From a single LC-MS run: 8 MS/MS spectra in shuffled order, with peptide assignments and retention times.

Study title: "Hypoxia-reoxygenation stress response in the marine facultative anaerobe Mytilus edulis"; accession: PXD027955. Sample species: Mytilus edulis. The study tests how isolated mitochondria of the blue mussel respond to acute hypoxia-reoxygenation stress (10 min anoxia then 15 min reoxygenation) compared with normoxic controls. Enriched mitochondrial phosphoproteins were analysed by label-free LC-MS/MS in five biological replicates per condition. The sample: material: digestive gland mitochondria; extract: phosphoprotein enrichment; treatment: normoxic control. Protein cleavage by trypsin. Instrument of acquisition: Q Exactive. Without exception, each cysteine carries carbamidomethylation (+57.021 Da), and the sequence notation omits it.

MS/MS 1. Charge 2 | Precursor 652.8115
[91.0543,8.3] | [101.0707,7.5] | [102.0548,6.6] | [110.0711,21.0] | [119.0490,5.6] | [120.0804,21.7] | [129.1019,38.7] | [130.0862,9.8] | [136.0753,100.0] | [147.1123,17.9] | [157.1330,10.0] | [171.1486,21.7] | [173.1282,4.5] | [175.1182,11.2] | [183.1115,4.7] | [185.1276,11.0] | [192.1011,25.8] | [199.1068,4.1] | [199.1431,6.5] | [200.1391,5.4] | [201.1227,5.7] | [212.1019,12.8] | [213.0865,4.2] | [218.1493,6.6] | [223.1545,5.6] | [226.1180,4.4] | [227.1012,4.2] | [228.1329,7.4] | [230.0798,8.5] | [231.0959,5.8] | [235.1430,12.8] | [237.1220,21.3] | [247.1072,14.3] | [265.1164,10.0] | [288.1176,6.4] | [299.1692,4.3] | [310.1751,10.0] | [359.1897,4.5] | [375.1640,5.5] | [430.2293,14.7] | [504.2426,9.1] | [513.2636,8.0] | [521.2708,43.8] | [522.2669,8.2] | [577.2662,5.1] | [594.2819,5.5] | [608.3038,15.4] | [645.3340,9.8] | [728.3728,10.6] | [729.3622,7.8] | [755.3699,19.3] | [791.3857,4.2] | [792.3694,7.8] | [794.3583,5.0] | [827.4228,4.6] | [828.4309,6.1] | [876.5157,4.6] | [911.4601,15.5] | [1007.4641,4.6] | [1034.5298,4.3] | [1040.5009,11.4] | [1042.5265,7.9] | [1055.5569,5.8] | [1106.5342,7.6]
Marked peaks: y1 +K = 147.1123 | y2 +Y = 310.1751 | y4 +PN = 521.2708 | y5 +S = 608.3038 | y6 +F = 755.3699 | y8 +GV = 911.4601 | y9 +E = 1040.5009 | b2 +YT = 265.1164 | y1-H2O = 129.1019 | y1-NH3 = 130.0862 | y4-NH3 = 504.2426 | b2-H2O = 247.1072 | a2 = 237.1220 | PN internal = 212.1019 | TE-H2O internal = 213.0865 | TE internal = 231.0959 | TEG internal = 288.1176 | PNY internal = 375.1640 | imm E = 102.0548 | imm F = 120.0804 | imm Y = 136.0753
Top hit: YTEGVFSPNYK
Est. probability: 99%
Other possibilities: none
tR = 65.0 min

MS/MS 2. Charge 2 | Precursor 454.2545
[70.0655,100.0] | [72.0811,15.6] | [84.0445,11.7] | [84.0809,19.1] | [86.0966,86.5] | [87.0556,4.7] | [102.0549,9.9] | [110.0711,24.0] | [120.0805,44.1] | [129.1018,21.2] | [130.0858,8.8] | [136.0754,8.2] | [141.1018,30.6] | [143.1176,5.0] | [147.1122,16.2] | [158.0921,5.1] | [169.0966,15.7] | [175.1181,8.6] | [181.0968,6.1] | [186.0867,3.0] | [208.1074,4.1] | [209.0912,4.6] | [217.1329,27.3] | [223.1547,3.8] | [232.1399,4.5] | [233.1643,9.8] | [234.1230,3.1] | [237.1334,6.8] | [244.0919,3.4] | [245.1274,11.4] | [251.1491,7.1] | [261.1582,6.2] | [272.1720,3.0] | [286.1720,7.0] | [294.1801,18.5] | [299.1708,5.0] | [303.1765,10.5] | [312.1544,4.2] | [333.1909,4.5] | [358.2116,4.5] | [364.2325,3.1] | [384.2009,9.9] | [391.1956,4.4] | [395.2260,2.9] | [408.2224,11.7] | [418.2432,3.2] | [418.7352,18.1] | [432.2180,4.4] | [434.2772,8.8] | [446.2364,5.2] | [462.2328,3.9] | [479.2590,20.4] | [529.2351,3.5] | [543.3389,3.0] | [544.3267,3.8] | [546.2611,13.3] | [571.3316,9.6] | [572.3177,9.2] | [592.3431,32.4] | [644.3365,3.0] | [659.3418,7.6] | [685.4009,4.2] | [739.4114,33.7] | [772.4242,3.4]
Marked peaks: y1 +K = 147.1122 | y2 +F = 294.1801 | y3 +N = 408.2224 | y4 +A = 479.2590 | y5 +L = 592.3431 | y6 +F = 739.4114 | y7++ +P = 418.7352 | b2 +AP = 169.0966 | y1-H2O = 129.1018 | y1-NH3 = 130.0858 | y3-NH3 = 391.1956 | y4-NH3 = 462.2328 | a2 = 141.1018 | AN-CO internal = 158.0921 | AN internal = 186.0867 | PF-CO internal = 217.1329 | FL-CO internal = 233.1643 | PF internal = 245.1274 | FL internal = 261.1582 | LAN internal = 299.1708 | PFL internal = 358.2116 | FLAN internal = 446.2364 | imm P = 70.0655 | imm K-NH3 = 84.0809 | imm L/I = 86.0966 | imm N = 87.0556 | imm F = 120.0805
Top hit: APFLANFK
Est. probability: 99%
Other possibilities: none
tR = 76.0 min

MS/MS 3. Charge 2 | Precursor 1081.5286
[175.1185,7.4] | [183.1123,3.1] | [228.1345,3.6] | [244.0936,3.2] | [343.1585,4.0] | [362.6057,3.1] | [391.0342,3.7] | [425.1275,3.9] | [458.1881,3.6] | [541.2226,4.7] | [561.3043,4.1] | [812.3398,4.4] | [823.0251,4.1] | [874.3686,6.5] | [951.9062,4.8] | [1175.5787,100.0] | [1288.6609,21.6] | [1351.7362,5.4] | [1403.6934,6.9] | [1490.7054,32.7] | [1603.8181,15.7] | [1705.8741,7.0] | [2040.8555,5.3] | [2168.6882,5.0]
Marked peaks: y1 +R = 175.1185 | y4 +SWL = 561.3043 | y9 = 1175.5787 | y10 +I = 1288.6609 | y11 +D = 1403.6934 | y12 +S = 1490.7054 | y13 +L = 1603.8181 | b3 +VGA = 228.1345 | b4 +D = 343.1585 | b5 +D = 458.1881 | b9 = 874.3686 | b6-H2O = 541.2226 | GAD internal = 244.0936
Top hit: VGADDTLSDIPTEWTSWLR
Est. probability: 99%
Other possibilities: none
tR = 149.7 min

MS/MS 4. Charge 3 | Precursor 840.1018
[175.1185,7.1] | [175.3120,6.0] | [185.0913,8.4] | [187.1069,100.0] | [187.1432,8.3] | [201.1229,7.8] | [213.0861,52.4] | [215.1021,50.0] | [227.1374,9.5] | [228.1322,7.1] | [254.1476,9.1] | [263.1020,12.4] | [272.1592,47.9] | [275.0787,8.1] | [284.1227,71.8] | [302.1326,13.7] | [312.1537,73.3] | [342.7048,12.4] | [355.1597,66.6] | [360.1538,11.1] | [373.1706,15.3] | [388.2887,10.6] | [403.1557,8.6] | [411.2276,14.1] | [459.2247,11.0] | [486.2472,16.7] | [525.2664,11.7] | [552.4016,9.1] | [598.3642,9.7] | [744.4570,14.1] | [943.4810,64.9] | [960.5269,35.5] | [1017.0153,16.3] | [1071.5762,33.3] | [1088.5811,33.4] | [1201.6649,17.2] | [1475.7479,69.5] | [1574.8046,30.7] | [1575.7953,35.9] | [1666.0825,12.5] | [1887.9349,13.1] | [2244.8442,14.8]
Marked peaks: y3 +LKK = 388.2887 | y6 +NLE = 744.4570 | y8 +TD = 960.5269 | y9 +Q = 1088.5811 | y10 +I = 1201.6649 | y12 +NC = 1475.7479 | y13 +V = 1574.8046 | y16++ +PDV = 943.4810 | y17++ +F = 1017.0153 | b2 +DV = 215.1021 | b3 +S = 302.1326 | b4 +A = 373.1706 | b5 +L = 486.2472 | y9-NH3 = 1071.5762 | b3-H2O = 284.1227 | b4-H2O = 355.1597 | a2 = 187.1069 | PD-CO internal = 185.0913 | PD internal = 213.0861 | NL internal = 228.1322 | SAL-H2O internal = 254.1476 | SAL internal = 272.1592 | NC internal = 275.0787 | PDV internal = 312.1537 | FPD internal = 360.1538 | PDVVN internal = 525.2664 | y13 isotope = 1575.7953
Top hit: DVSALFPDVVNCIQTDNLELKK
Est. probability: 99%
Other possibilities: none
tR = 140.3 min

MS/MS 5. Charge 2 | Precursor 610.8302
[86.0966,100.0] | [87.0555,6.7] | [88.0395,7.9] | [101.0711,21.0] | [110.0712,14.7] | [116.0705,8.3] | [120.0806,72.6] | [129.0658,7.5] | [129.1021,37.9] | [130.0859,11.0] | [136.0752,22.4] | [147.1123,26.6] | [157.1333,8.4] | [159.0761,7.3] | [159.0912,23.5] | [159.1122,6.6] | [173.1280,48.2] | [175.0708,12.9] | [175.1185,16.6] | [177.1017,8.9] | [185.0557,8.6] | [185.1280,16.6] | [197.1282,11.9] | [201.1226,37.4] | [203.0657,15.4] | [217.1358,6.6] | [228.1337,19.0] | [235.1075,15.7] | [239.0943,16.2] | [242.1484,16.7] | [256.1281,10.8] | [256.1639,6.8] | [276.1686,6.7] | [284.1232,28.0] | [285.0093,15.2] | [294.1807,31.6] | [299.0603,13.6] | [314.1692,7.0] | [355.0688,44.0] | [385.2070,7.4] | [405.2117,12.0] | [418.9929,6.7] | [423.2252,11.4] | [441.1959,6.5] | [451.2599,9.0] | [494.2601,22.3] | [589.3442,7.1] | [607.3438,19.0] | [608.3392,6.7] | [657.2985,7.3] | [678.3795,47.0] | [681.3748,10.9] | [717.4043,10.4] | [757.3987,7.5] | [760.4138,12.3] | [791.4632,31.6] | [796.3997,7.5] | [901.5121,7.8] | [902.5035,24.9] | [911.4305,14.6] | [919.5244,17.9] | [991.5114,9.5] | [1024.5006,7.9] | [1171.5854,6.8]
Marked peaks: y1 +K = 147.1123 | y2 +F = 294.1807 | y3 +E = 423.2252 | y4 +A = 494.2601 | y5 +L = 607.3438 | y6 +A = 678.3795 | y7 +L = 791.4632 | y8 +Q = 919.5244 | b2 +DS = 203.0657 | y1-H2O = 129.1021 | y1-NH3 = 130.0859 | y2-H2O = 276.1686 | y3-H2O = 405.2117 | y8-H2O = 901.5121 | y8-NH3 = 902.5035 | y8-H2O++ = 451.2599 | b2-H2O = 185.0557 | b3-H2O = 284.1232 | a1 = 88.0395 | a2 = 175.0708 | LA-CO internal = 157.1333 | LA internal = 185.1280 | VQ internal = 228.1337 | QL internal = 242.1484 | ALA internal = 256.1639 | LAE internal = 314.1692 | ALAE internal = 385.2070 | imm L/I = 86.0966 | imm Q = 101.0711 | imm F = 120.0806
Top hit: DSVQLALAEFK
Est. probability: 99%
Other possibilities: none
tR = 106.9 min

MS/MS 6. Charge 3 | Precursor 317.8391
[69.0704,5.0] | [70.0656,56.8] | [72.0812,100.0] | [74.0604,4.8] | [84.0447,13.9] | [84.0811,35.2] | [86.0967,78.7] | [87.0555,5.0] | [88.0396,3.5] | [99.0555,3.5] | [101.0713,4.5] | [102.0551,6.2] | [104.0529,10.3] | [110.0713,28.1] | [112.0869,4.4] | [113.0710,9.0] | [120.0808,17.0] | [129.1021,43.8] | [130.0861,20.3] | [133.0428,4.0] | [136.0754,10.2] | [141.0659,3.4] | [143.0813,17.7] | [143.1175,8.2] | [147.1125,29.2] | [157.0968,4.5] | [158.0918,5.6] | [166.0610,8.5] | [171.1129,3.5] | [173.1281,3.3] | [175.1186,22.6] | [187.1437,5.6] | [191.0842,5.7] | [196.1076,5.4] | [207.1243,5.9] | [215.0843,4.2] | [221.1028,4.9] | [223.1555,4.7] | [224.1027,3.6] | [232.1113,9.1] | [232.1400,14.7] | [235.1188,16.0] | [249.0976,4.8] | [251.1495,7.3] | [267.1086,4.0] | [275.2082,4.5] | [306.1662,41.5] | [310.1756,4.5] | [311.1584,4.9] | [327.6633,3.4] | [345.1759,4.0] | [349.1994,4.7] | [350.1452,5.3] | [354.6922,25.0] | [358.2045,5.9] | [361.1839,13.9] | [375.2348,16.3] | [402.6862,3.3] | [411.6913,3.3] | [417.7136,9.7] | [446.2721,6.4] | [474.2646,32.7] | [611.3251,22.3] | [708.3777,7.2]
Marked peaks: y1 +R = 175.1186 | y2 +G = 232.1400 | y3 +E = 361.1839 | y4 +L = 474.2646 | y5 +H = 611.3251 | y5++ = 306.1662 | y6 +P = 708.3777 | y6++ = 354.6922 | b2 +VG = 157.0968 | y1-NH3 = 158.0918 | y8-H2O++ = 417.7136 | a2 = 129.1021 | PH-CO internal = 207.1243 | HL-CO internal = 223.1555 | PH internal = 235.1188 | HL internal = 251.1495 | imm P = 70.0656 | imm V = 72.0812 | imm E-H2O = 84.0447 | imm L/I = 86.0967 | imm E = 102.0551 | imm H = 110.0713 | imm R-NH3 = 112.0869
Top hit: VGSPHLEGR
Est. probability: 99%
Other possibilities: none
tR = 17.3 min

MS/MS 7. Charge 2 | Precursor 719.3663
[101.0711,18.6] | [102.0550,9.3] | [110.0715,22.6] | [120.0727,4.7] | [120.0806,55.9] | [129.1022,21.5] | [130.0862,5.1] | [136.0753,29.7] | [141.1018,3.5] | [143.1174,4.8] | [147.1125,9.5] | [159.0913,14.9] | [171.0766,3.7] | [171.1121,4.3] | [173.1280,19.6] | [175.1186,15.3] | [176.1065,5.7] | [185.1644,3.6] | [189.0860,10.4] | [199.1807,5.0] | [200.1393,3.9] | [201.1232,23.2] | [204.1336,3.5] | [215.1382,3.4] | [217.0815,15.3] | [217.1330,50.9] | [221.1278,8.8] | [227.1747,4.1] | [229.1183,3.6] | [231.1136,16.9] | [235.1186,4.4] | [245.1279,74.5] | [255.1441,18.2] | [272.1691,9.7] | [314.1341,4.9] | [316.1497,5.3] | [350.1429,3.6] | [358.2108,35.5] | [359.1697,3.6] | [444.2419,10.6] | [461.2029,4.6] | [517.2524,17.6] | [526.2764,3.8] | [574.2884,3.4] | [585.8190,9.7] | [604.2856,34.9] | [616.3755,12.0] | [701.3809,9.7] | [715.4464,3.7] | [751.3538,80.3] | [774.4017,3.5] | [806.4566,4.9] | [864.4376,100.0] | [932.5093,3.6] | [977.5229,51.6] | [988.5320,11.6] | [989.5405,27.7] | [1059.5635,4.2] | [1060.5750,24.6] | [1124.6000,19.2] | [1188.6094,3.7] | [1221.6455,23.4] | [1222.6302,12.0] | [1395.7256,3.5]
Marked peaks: y1 +R = 175.1186 | y2 +P = 272.1691 | y5 +GGM = 517.2524 | y6 +S = 604.2856 | y7 +F = 751.3538 | y8 +I = 864.4376 | y9 +I = 977.5229 | y10 +F = 1124.6000 | y11 +P = 1221.6455 | b2 +SE = 217.0815 | b3 +P = 314.1341 | b4 +F = 461.2029 | b5 +I = 574.2884 | y2-NH3 = 255.1441 | a2 = 189.0860 | II-CO internal = 199.1807 | PF-CO internal = 217.1330 | II internal = 227.1747 | PF internal = 245.1279 | PFI internal = 358.2108 | imm E = 102.0550 | imm F = 120.0806
Top hit: SEPFIIFSGGMPR
Est. probability: 99%
Other possibilities: none
tR = 112.7 min

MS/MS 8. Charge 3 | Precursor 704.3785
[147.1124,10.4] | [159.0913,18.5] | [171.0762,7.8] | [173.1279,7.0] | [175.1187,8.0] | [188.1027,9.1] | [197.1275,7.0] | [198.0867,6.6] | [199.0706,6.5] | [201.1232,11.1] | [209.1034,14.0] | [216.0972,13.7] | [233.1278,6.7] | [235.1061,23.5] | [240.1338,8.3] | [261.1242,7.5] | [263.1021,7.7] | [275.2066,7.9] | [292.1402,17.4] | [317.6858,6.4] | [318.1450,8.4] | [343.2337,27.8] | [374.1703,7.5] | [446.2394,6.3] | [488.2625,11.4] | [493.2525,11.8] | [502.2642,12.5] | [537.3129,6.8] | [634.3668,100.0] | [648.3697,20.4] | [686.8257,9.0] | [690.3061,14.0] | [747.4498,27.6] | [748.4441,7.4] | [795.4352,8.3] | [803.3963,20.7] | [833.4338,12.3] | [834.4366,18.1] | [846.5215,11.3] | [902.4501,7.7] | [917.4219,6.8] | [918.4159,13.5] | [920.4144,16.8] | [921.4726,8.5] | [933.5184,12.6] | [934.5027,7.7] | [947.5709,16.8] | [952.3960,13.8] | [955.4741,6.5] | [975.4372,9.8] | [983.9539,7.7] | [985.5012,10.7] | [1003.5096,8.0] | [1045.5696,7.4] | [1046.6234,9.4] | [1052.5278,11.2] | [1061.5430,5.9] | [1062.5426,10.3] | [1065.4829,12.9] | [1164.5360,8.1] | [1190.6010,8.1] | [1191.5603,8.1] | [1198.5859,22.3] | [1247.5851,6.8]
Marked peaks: y1 +K = 147.1124 | y3 +PV = 343.2337 | y5 +GH = 537.3129 | y6 +P = 634.3668 | y6++ = 317.6858 | y7 +I = 747.4498 | y8 +V = 846.5215 | y9 +T = 947.5709 | y10 +V = 1046.6234 | b2 +DF = 263.1021 | b8 = 952.3960 | b9 +I = 1065.4829 | b11-H2O = 1247.5851 | a2 = 235.1061 | PGH internal = 292.1402 | PYG internal = 318.1450 | PYGK internal = 446.2394 | PGHPV internal = 488.2625 | PYGKDE internal = 690.3061
Top hit: DFPYGKDEIVTVIPGHPVK
Est. probability: 99%
Other possibilities: none
tR = 92.9 min